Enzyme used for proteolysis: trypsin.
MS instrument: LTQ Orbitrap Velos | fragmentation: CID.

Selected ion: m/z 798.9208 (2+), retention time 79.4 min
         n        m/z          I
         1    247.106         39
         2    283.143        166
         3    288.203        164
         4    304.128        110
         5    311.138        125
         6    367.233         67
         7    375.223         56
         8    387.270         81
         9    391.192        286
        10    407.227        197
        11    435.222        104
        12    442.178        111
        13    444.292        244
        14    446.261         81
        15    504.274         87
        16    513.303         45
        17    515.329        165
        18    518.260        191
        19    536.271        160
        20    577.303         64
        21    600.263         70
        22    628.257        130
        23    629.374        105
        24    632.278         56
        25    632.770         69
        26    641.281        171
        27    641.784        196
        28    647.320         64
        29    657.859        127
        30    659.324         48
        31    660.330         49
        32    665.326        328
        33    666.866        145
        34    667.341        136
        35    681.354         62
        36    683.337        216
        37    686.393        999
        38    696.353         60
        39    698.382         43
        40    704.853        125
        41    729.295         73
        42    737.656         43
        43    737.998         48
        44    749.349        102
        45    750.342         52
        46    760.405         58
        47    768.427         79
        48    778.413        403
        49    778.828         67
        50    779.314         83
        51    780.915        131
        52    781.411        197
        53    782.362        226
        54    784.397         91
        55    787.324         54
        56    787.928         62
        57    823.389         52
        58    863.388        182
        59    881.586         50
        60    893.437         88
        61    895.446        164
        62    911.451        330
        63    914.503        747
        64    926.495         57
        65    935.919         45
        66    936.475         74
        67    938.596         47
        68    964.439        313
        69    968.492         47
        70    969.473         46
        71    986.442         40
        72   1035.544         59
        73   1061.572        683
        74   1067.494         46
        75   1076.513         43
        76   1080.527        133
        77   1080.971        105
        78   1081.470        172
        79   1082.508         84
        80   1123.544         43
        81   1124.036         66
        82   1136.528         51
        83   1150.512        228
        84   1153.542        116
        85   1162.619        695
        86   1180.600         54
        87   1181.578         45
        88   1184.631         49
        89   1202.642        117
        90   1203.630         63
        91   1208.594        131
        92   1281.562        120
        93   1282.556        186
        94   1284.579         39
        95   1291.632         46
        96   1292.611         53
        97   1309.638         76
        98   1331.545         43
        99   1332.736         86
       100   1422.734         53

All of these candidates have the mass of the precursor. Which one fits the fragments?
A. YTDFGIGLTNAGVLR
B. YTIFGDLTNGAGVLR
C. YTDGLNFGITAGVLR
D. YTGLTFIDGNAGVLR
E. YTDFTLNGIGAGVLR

D, peptide YTGLTFIDGNAGVLR. b and y ions that find a matching peak: 11 for A, 12 for B, 10 for C, 19 for D and 11 for E.

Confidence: 99%
Marked peaks: [(247.11, "b2-H2O"), (288.20, "y2"), (304.13, "b3-H2O"), (387.27, "y3"), (407.23, "a4"), (435.22, "b4"), (444.29, "y4"), (515.33, "y5"), (518.26, "b5-H2O"), (536.27, "b5"), (629.37, "y6"), (657.86, "y13-H2O(2+)"), (665.33, "b6-H2O"), (666.87, "y13(2+)"), (683.34, "b6"), (686.39, "y7"), (778.41, "b7-H2O"), (784.40, "y8-NH3"), (893.44, "b8-H2O"), (911.45, "b8"), (914.50, "y9"), (1061.57, "y10"), (1082.51, "b10"), (1136.53, "b11-NH3"), (1153.54, "b11"), (1162.62, "y11"), (1291.63, "b13-H2O"), (1292.61, "b13-NH3"), (1309.64, "b13"), (1332.74, "y13"), (1422.73, "b14")]